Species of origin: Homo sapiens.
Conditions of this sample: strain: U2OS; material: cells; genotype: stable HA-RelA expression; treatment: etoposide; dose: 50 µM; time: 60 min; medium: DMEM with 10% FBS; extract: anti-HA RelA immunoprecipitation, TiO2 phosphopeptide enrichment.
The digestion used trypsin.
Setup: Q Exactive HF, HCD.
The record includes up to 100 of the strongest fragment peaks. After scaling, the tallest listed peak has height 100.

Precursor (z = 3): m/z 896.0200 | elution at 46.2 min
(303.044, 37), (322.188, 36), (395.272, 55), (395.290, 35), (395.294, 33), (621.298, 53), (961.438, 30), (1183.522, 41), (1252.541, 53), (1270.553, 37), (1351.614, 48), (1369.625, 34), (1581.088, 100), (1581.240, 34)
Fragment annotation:
322.188 y2
621.298 y5-H3PO4
1183.522 b10
1252.541 b11-H2O
1270.553 b11
1351.614 b12-H2O
1369.625 b12
Potential peptides:
1) [Gln->pyro-Glu]-QQIDELRDSDSVC[Carbamidomethyl]DS[Phospho]GVETS[Phospho]FR - 0.50
2) [Gln->pyro-Glu]-QQIDELRDSDSVC[Carbamidomethyl]DS[Phospho]GVET[Phospho]SFR - 0.10
3) other - 0.40
Localization is not certain.